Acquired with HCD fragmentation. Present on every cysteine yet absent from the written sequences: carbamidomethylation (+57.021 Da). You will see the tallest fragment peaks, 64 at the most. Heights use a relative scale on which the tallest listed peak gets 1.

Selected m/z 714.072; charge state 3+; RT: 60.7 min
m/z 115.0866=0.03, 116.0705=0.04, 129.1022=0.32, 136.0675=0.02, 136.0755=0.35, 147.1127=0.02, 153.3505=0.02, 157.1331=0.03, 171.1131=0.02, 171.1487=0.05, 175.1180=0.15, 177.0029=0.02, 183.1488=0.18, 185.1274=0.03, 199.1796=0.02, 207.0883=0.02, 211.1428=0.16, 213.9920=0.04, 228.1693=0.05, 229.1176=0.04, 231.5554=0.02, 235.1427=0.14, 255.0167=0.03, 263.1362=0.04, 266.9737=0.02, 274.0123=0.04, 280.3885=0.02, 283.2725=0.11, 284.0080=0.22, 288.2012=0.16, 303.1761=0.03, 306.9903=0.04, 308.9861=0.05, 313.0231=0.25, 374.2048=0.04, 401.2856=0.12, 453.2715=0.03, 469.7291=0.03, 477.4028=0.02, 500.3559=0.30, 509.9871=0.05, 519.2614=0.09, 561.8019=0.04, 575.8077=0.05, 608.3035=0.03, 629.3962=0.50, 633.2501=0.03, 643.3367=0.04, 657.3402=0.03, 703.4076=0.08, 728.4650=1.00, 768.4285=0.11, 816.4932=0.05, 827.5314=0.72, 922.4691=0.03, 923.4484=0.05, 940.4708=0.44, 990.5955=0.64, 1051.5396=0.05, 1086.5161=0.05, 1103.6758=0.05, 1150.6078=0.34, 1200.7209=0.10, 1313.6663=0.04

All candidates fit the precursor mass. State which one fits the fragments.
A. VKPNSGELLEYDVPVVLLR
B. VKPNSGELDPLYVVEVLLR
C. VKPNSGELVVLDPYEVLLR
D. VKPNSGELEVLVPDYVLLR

B (VKPNSGELDPLYVVEVLLR). The b and y ion matches total 5 for A, 17 for B, 6 for C and 5 for D.

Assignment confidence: firm, 99%
Fragment matches:
136.0755 → immonium Y
175.1180 → y1
211.1428 → b2-NH3
228.1693 → b2
229.1176 → LD internal
235.1427 → YV-CO internal
263.1362 → YV internal
288.2012 → y2
374.2048 → PLY internal
401.2856 → y3
500.3559 → y4
519.2614 → b10++
575.8077 → b11++
629.3962 → y5
657.3402 → b12++
728.4650 → y6
827.5314 → y7
922.4691 → b9-H2O
923.4484 → b9-NH3
940.4708 → b9
990.5955 → y8
1103.6758 → y9
1150.6078 → b11
1200.7209 → y10
1313.6663 → b12